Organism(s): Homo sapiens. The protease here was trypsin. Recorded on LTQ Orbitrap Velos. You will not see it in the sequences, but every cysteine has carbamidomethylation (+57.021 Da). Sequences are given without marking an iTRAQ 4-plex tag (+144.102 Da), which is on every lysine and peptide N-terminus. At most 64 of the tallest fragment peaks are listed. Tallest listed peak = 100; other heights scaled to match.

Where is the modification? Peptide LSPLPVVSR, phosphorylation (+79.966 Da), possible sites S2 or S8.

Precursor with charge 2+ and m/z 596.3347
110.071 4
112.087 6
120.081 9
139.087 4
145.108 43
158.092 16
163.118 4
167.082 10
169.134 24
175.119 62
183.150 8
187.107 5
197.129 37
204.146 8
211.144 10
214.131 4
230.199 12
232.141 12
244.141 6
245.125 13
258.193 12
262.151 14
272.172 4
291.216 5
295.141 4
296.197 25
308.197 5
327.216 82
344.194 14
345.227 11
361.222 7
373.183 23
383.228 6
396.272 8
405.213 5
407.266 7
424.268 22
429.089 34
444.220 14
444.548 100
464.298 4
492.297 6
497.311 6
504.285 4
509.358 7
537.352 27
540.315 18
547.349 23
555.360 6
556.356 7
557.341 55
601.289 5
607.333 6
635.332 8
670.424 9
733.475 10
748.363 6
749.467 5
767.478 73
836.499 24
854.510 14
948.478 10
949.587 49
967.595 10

Supporting ion data: y(2) at 262.151, y(5) at 557.341 and y(7) at 767.478. Fit: S2, not S8. So it is S2: LS[Phospho]PLPVVSR.

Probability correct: 99%
Annotated peaks:
175.119,y(1) +R
262.151,y(2) +S
361.222,y(3) +V
557.341,y(5) +PV
670.424,y(6) +L
767.478,y(7) +P
258.193,b(1) +L
635.332,b(4) +S[Phospho]PL
158.092,y(1)-NH3
244.141,y(2)-H2O
245.125,y(2)-NH3
344.194,y(3)-NH3
540.315,y(5)-NH3
749.467,y(7)-H2O
836.499,y(8)-H3PO4
327.216,b(2)-H3PO4
424.268,b(3)-H3PO4
537.352,b(4)-H3PO4
733.475,b(6)-H3PO4
230.199,a(1)
607.333,a(4)
547.349,precursor-H3PO4++
169.134,internal PV-CO
183.150,internal PL-CO
187.107,internal VS
197.129,internal PV
211.144,internal PL
296.197,internal PVV
308.197,internal PLP
383.228,internal PVVS
407.266,internal PLPV
112.087,immonium R-NH3
145.108,cleaved tag